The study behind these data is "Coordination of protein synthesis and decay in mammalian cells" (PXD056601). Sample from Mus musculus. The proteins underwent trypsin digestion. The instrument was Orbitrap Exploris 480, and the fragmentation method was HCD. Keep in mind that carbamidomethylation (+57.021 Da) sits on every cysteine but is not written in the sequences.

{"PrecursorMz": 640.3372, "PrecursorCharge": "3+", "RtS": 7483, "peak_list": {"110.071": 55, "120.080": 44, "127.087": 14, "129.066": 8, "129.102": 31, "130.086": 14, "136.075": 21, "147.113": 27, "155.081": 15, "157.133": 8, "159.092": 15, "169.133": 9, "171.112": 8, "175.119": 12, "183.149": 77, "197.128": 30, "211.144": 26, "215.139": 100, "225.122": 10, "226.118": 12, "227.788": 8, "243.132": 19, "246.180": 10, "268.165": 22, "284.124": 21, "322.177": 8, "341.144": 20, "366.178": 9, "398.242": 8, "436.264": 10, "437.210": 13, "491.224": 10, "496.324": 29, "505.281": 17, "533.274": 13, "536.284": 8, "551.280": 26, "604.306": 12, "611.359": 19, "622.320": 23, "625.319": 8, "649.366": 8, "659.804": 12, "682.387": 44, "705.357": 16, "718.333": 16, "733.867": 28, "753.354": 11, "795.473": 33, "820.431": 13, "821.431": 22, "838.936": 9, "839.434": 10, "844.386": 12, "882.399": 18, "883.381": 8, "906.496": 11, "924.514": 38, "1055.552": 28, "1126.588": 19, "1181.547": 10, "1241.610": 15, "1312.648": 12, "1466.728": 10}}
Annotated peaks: 110.071 Imm-H | 127.087 internal GP-CO | 129.102 y1-H2O | 130.086 y1-NH3 | 147.113 y1 | 155.081 internal GP | 171.112 internal LG | 183.149 internal LP-CO | 211.144 internal LP | 215.139 a2 | 225.122 b2-H2O | 226.118 internal GPA | 243.132 b2 | 246.180 y2 | 268.165 internal PLG | 284.124 internal PAD | 322.177 b3-H2O | 341.144 internal GPAD | 366.178 internal DHL | 398.242 y7++ | 496.324 y4 | 551.280 internal PLGPAD | 611.359 y5 | 682.387 y6 | 705.357 y13++ | 733.867 y14++ | 795.473 y7 | 838.936 y16++ | 839.434 y16++ isotope | 906.496 y8-H2O | 924.514 y8 | 1055.552 y9 | 1126.588 y10 | 1241.610 y11 | 1312.648 y12 | 1466.728 y14
What it could be:
- ELPLGPADAMELADHLVK - very high
Matched intensity: 68%
Bond coverage: 14 of 17